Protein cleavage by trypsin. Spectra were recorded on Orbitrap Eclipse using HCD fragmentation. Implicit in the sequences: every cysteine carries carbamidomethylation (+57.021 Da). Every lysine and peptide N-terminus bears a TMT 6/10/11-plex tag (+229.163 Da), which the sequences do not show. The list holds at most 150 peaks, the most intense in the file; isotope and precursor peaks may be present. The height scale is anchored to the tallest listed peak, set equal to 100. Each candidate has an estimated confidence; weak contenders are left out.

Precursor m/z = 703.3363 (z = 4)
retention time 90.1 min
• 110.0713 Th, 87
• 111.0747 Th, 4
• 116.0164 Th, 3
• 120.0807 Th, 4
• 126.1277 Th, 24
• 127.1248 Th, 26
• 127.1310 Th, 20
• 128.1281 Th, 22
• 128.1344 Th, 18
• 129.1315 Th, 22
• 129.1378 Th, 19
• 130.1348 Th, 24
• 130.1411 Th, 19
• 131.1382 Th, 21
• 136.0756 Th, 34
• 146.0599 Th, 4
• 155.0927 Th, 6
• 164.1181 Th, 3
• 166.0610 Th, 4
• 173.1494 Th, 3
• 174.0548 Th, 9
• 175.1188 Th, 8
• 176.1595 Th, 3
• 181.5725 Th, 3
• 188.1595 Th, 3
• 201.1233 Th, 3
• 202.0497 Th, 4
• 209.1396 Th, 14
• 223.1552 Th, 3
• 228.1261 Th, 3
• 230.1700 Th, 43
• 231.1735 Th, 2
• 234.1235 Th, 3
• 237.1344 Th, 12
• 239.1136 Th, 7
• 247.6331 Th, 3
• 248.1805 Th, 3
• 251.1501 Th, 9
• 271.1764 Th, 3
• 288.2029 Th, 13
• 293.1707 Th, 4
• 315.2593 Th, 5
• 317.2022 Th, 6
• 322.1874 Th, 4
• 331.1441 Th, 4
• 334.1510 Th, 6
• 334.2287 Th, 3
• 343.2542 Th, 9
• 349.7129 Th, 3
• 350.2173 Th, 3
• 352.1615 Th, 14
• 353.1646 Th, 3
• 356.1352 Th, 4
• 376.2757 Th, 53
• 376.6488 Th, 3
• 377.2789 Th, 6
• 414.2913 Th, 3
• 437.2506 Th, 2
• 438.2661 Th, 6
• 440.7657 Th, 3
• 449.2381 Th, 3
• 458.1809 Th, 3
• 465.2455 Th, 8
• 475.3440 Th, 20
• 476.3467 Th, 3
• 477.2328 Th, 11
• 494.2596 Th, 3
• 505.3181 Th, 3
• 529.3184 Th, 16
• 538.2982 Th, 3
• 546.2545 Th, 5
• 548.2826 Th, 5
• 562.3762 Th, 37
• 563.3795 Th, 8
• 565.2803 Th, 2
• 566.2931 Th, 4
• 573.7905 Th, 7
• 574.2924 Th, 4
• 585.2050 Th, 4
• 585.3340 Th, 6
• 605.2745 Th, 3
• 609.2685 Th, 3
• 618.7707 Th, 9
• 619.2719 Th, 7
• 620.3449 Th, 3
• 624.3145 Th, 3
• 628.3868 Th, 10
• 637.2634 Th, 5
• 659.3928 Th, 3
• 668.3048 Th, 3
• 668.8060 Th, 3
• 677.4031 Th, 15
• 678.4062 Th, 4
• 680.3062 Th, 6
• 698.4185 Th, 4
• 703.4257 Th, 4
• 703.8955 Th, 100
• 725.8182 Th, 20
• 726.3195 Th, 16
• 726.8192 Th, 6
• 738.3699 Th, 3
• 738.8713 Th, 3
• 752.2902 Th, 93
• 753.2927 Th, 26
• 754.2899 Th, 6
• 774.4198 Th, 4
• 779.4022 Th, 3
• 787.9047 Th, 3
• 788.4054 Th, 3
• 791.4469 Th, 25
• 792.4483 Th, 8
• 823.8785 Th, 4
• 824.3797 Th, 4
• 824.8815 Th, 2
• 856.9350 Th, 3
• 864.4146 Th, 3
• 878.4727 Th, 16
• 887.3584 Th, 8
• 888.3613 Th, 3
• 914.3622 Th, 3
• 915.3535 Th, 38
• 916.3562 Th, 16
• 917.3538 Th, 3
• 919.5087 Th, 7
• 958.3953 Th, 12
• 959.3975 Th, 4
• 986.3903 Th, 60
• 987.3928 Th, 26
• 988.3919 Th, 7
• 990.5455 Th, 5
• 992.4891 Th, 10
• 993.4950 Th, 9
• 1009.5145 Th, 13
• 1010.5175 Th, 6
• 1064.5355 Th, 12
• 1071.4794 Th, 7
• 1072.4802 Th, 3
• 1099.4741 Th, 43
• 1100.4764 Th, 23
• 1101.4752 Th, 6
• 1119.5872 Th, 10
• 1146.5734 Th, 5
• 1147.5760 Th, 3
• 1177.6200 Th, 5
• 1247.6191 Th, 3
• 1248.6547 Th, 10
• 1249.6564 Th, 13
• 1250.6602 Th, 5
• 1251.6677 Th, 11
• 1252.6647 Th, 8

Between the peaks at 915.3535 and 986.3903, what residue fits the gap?
The match is alanine (A): gap 71.0368, residue mass 71.0371.

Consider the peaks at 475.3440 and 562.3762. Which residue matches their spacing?
Peak-to-peak difference 87.0322; matches serine (S), residue mass 87.0320.

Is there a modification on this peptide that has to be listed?
Affirmative: dioxidation on W14.

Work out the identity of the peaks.
y1	376.2757
y2	475.3440
y3	562.3762
y4	677.4031
y5	791.4469
y6	1009.5145
y7	1146.5734
y7^2	573.7905
y8	1247.6191
y8^2	624.3145
y10^2	738.3699
y11^2	787.9047
b1	317.2022
b2	477.2328
b3	637.2634
b4	752.2902
b5	915.3535
b6	986.3903
b7	1099.4741
b8^2	618.7707
b9^2	668.3048
b10^2	725.8182
y4-H2O	659.3928
y5-NH3	774.4198
y6-NH3	992.4891
y7-NH3^2	565.2803
b12-H2O^2	823.8785
a2	449.2381
a3	609.2685
a5	887.3584
a6	958.3953
a7	1071.4794
HV-CO internal	209.1396
LH-CO internal	223.1552
HV internal	237.1344
TH internal	239.1136
LH internal	251.1501
ALH internal	322.1874
LHV internal	350.2173
HVD internal	352.1615
HW(diox) internal	356.1352
LHVD internal	465.2455
HW(diox)ND internal	585.2050
imm. H	110.0713
imm. Y	136.0756
tag ion	230.1700
tag reporter	126.1277
tag reporter	127.1248
tag reporter	127.1310
tag reporter	128.1281
tag reporter	128.1344
tag reporter	129.1315
tag reporter	129.1378
tag reporter	130.1348
tag reporter	130.1411
tag reporter	131.1382
imm. H+i	111.0747
tag ion+i	231.1735
HVD internal+i	353.1646
y1+i	377.2789
y2+i	476.3467
y3+i	563.3795
y7^2+i	574.2924
b8^2+i	619.2719
b9^2+i	668.8060
y4+i	678.4062
b10^2+i	726.3195
b10^2+2i	726.8192
y10^2+i	738.8713
b4+i	753.2927
b4+2i	754.2899
y11^2+i	788.4054
y5+i	792.4483
b12-H2O^2+i	824.3797
b12-H2O^2+2i	824.8815
a5+i	888.3613
b5+i	916.3562
b5+2i	917.3538
a6+i	959.3975
b6+i	987.3928
b6+2i	988.3919
y6-NH3+i	993.4950
y6+i	1010.5175
a7+i	1072.4802
b7+i	1100.4764
b7+2i	1101.4752
y7+i	1147.5760

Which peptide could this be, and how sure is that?
- SCCDYALHVDITHW(diox)NDSVK (fairly confident)

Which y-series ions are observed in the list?
y1, y2, y3, y4, y5, y6, y7, y8, y10 and y11.

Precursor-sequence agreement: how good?
Calculated m/z: 703.3374; error: -1.6 ppm.

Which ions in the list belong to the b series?
b1, b2, b3, b4, b5, b6, b7, b8, b9 and b10.

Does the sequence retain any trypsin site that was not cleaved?
Count: 0.